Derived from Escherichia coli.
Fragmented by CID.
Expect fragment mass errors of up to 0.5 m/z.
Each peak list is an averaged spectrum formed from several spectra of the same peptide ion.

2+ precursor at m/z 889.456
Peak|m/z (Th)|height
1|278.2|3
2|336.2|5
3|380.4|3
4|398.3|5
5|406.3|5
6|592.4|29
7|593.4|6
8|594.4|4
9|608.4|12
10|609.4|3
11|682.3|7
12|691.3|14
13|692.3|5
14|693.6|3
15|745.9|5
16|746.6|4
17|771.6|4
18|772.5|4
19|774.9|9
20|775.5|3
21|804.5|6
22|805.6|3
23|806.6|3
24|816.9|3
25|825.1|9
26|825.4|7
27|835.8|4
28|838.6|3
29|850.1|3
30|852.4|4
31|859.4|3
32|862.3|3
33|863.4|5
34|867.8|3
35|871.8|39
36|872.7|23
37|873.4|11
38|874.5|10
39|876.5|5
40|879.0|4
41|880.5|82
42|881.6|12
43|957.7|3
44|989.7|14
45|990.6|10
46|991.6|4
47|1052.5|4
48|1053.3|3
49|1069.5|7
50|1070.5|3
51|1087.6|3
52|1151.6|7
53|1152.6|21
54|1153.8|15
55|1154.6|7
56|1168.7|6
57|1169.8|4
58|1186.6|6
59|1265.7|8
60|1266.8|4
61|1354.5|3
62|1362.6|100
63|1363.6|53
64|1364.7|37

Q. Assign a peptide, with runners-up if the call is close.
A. ETGKPIYNAIVWQCR (prob. 99%)

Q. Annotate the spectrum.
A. y(2)+ = 278.2, b(4)-H2O+ = 398.3, y(3)+ = 406.3, y(4)+ = 592.4, y(4)+ M+1 = 593.4, b(6)-H2O+ = 608.4, y(5)+ = 691.3, y(5)+ M+1 = 692.3, y(12)++ = 745.9, b(7)-H2O+ = 771.6, y(13)++ = 774.9, y(6)+ = 804.5, y(6)+ M+1 = 805.6, y(14)++ = 825.1, precursor-H2O++ = 880.5, y(8)+ = 989.7, y(8)+ M+1 = 990.6, b(10)-H2O+ = 1069.5, b(10)+ = 1087.6, y(9)+ = 1152.6, b(11)-H2O+ = 1168.7, b(11)+ = 1186.6, y(10)+ = 1265.7, y(10)+ M+1 = 1266.8, y(11)+ = 1362.6, y(11)+ M+1 = 1363.6

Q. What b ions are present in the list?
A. b10 and b11.